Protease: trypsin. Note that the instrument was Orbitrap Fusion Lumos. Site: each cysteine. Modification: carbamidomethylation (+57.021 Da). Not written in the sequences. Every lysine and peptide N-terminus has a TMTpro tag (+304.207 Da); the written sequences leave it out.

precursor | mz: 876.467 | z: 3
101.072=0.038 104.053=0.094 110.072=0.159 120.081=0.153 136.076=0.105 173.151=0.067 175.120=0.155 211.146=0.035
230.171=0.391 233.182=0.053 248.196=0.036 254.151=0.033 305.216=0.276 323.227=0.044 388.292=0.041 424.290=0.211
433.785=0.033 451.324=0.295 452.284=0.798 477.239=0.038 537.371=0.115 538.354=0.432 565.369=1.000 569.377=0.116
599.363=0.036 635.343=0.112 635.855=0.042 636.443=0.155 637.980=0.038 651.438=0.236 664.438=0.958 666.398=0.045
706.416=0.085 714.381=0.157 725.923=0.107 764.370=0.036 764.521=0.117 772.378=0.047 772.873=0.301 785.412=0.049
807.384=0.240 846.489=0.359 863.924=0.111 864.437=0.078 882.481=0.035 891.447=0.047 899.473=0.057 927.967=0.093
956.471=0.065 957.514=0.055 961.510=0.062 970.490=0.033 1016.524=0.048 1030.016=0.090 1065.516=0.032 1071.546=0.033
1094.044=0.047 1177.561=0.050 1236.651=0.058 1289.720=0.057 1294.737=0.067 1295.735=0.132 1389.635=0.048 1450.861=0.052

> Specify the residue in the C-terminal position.
Arginine, R.

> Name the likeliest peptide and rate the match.
FFDANYDGKDYNPLLAR
Est. probability: 99%

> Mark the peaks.
b1 = 452.284, y7 = 846.489, intact tag = 305.216, a1 = 424.290, b3 = 714.381, y1 = 175.120, imm F = 120.081, y5 = 569.377, y10^2 = 725.923, imm Y = 136.076, b12^2 = 1030.016, y8 = 961.510, b5 = 899.473, y14^2 = 957.514, y10 = 1450.861, b7 = 1177.561, b4 = 785.412, b10^2 = 891.447, y6-17 = 666.398

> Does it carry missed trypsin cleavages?
Yes: after K9 (1 in all).